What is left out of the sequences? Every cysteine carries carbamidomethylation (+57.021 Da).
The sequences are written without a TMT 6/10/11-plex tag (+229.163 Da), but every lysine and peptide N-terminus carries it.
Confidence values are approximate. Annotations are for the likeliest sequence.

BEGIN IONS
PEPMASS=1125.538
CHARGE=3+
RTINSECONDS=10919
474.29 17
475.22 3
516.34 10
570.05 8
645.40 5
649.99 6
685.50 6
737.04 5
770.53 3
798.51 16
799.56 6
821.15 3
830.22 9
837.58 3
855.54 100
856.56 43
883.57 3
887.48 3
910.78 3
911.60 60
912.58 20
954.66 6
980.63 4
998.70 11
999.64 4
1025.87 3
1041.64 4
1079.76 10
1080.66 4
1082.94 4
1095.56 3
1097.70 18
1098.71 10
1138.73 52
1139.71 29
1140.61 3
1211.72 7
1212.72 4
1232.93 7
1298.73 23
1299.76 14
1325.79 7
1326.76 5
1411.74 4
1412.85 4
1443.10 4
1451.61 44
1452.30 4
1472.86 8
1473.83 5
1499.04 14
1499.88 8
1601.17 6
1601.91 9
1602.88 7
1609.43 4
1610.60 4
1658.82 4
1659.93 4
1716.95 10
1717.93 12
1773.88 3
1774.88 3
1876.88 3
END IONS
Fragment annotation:
* 855.54 = y7
* 911.60 = b6
* 1138.73 = y10
* 1451.61 = y25++
* 856.56 = y7 13C
* 1298.73 = y11
* 912.58 = b6 13C
* 1097.70 = b8
* 474.29 = b2
* 798.51 = b5
* 1499.04 = b24++
* 1299.76 = y11 13C
* 1717.93 = b13 13C
* 998.70 = b7
* 1098.71 = b8 13C
* 1716.95 = b13
* 516.34 = y4
* 1079.76 = b8-H2O
* 830.22 = y14++
* 1601.91 = b12
* 570.05 = y10++
* 1472.86 = b11
* 1211.72 = b9
* 1232.93 = y21++
* 1602.88 = b12 13C
* 1325.79 = b10
* 954.66 = y8
* 649.99 = y11++
* 799.56 = b5 13C
* 685.50 = b4
* 1326.76 = b10 13C
* 1473.83 = b11 13C
* 645.40 = y5
* 1412.85 = y12 13C
* 1411.74 = y12
* 1212.72 = b9 13C
* 980.63 = b7-H2O
* 1041.64 = y9
* 999.64 = b7 13C
* 1659.93 = y14 13C
* 1658.82 = y14
* 1774.88 = y15 13C
* 837.58 = y7-H2O
* 475.22 = b2 13C
* 770.53 = a5
* 887.48 = y15++
* 1773.88 = y15
* 1876.88 = b14
* 821.15 = y14-H2O++
* 883.57 = a6
Top hit: EDPNLISVNNFEDCSLCPSVPIEHGFR
Reliability: 99%
Elemental formula: C143[13C]4H225N38[15N]O48S2
Calculated mass: 3373.5910 Da
Intensity explained: 89%
Backbone bonds with an ion: 21 of 26
Species: Homo sapiens
Residues the ladder does not order: E1-D2, P3-N4, P21-I22, G25-R27

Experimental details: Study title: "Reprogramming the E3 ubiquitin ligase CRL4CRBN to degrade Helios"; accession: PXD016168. Sample origin: Homo sapiens. Sample details: run type: fraction series; strain: Jurkat; material: cells; health: T-cell acute lymphoblastic leukemia cell line; time: 4 hours; tmt channels: vehicle (DMSO) x3, ALV1 1 µM, ALV2 1 µM; fraction: 19. Digestion was done with trypsin. MS2 spectra: CID, acquired on Orbitrap Fusion Lumos. Fragments were measured at unit resolution, so match them within 0.5 m/z.